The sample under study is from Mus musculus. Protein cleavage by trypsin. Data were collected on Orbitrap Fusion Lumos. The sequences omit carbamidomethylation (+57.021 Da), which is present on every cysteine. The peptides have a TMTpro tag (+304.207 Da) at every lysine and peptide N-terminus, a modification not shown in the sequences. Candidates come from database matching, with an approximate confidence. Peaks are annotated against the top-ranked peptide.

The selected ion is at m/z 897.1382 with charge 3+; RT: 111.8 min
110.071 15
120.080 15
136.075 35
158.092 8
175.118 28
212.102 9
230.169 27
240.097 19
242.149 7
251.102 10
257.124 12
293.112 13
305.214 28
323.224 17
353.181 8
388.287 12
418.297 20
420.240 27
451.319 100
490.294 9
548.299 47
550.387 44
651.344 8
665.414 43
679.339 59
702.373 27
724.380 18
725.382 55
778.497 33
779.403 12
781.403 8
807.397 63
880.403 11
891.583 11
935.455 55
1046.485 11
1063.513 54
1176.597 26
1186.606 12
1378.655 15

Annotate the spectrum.
mz,ion
136.08,immonium Y
242.15,QL internal
257.12,QQ internal
293.11,YE internal
305.21,cleaved tag
420.24,b1
451.32,y1
548.30,b2
550.39,y2
651.34,a3
665.41,y3
679.34,b3
778.50,y4
779.40,a4
807.40,b4
891.58,y5
935.46,b5
1046.49,b6-NH3
1063.51,b6
1176.60,b7
1378.66,b9

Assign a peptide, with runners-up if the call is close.
DQMQQQLSDYEQLLDVK
Estimated confidence: very high

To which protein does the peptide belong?
Lamin-B1 (Lmnb1, P14733), residues 352 to 368.

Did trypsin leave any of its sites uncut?
No missed cleavages.

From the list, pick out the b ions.
b1, b2, b3, b4, b5, b6, b7 and b9.